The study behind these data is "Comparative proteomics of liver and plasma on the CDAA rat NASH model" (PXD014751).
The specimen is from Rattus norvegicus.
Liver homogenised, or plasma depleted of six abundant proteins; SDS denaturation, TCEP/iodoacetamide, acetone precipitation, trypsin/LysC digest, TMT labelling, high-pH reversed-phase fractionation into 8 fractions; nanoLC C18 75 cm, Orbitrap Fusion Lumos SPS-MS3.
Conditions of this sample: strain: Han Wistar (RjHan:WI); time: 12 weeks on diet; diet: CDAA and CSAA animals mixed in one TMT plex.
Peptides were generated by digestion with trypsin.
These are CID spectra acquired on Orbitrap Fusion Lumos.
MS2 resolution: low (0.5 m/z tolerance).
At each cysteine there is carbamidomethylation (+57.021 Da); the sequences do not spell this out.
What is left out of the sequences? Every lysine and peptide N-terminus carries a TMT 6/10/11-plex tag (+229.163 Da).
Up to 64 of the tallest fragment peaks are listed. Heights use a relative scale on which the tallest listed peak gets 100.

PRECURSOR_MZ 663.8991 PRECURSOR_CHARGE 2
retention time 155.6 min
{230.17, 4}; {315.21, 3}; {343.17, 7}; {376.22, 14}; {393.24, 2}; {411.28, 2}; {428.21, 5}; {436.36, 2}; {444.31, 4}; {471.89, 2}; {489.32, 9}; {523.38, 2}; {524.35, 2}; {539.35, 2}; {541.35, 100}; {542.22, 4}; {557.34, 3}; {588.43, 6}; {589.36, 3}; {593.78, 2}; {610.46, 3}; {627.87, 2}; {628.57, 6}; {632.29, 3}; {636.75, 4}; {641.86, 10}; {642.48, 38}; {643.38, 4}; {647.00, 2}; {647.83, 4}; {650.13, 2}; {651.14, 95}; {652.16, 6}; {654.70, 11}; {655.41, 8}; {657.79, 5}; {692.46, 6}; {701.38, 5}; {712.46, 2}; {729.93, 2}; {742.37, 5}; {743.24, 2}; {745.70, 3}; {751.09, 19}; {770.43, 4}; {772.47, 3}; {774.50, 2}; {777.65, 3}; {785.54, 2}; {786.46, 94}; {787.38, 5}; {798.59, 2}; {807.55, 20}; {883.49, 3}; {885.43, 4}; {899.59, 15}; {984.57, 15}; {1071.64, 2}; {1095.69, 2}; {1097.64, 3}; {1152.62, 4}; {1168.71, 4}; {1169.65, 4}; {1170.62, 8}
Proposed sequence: ITINDLPVGR
Reliability: 50%
Alternative assignments: ITLNDLPVGR, 50%
What each peak is, assuming the first: 315.21 = a1 | 343.17 = b1 | 411.28 = y4-NH3 | 428.21 = y4 | 444.31 = b2 | 523.38 = y5-H2O | 539.35 = b3-H2O | 541.35 = y5 | 542.22 = y5 isotope | 557.34 = b3 | 654.70 = p-H2O++ | 770.43 = y7 | 786.46 = b5 | 787.38 = b5 isotope | 883.49 = y8 | 899.59 = b6 | 984.57 = y9 | 1095.69 = b8 | 1152.62 = b9